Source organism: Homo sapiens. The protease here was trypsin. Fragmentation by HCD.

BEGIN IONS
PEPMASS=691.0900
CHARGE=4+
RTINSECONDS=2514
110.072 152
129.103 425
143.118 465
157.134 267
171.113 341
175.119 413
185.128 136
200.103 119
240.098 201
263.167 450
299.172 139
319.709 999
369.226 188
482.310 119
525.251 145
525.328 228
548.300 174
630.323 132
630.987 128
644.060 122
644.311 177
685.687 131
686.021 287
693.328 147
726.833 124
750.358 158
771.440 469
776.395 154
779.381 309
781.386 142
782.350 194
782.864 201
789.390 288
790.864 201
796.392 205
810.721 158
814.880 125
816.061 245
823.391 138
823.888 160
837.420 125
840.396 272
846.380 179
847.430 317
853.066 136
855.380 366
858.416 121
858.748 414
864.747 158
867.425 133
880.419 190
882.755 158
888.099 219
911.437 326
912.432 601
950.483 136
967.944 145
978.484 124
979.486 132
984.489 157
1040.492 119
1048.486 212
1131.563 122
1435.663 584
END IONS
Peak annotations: a2 at 143.118, y1 at 175.119, y13++ at 855.380, b2 at 171.113, y7 at 911.437, y7-CH4SO at 847.430, y6 at 840.396, y21+++ at 888.099, y8 at 1048.486, y12++ at 790.864, y12-NH3++ at 782.350, y13-H2O++ at 846.380, y13-CH4SO++ isotope at 823.888, y8-CH4SO at 984.489, y6-CH4SO at 776.395, imm(H) at 110.072, y5 at 693.328, b3 at 299.172, y13-CH4SO++ at 823.391, y11++ at 726.833, y9-CH4SO at 1131.563
Best match: VAQQKQQQLEQEQFHAFEEM[Oxidation]IR
How sure: 0.99
Mods: oxidation on M20
Formula: C119H185N35O39S
Calculated monoisotopic mass: 2760.3290 Da
Protein: STAM-binding protein (STAMBP, O95630)
Protein's organism: Homo sapiens
Order not shown by the fragments: Q4-L9, E12-F14, E18-I21